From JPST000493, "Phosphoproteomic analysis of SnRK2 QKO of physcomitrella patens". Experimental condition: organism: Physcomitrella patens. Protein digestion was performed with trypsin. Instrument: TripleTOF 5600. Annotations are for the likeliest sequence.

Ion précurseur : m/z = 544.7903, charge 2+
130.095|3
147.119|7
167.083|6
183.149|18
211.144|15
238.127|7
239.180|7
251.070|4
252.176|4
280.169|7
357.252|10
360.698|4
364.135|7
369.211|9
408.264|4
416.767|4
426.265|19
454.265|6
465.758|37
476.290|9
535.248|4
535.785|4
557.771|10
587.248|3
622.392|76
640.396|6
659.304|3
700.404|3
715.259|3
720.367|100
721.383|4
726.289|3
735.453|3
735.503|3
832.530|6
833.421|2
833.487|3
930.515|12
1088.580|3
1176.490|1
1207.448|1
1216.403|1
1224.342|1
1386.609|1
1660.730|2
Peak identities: int. PL-CO (183.149) | int. PL (211.144) | y3 (357.252) | b4 (369.211) | y8-H3PO4^2 (416.767) | y4-H3PO4 (426.265) | y8^2 (465.758) | precursor-H2O^2 (535.785) | y6-H3PO4 (622.392) | y6 (720.367) | y8-H3PO4 (832.530) | y8 (930.515) | precursor (1088.580)
Candidate peptides:
  ASPLPVS(+79.97)PIK (confidence 0.60)
Measured neutral mass: 1087.566 Da